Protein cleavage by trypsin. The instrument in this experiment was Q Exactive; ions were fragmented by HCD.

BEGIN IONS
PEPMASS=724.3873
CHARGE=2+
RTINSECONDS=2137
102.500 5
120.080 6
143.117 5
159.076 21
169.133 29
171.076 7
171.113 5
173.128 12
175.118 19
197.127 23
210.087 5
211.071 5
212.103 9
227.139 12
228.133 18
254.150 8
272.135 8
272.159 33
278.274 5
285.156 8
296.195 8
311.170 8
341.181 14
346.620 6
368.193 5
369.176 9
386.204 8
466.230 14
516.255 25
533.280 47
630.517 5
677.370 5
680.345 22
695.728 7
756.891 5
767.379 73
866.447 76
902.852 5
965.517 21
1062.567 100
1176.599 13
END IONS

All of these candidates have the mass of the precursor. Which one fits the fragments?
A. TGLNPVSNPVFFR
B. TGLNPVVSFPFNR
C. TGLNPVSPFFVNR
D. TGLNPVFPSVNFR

Answer: B
Matched b and y ions by option: 8 for A, 11 for B, 8 for C and 8 for D.

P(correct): 0.99
Ion assignments:
* 175.12 = y1
* 533.28 = y4
* 680.35 = y5
* 767.38 = y6
* 866.45 = y7
* 965.52 = y8
* 1062.57 = y9
* 1176.60 = y10
* 159.08 = b2
* 272.16 = b3
* 386.20 = b4
* 272.14 = y2-NH3
* 516.26 = y4-NH3
* 254.15 = b3-H2O
* 368.19 = b4-H2O
* 369.18 = b4-NH3
* 466.23 = b5-NH3
* 143.12 = GL-CO internal
* 169.13 = PV-CO internal
* 171.11 = GL internal
* 197.13 = PV internal
* 212.10 = NP internal
* 228.13 = LN internal
* 285.16 = GLN internal
* 296.20 = PVV internal
* 311.17 = NPV internal
* 120.08 = immonium F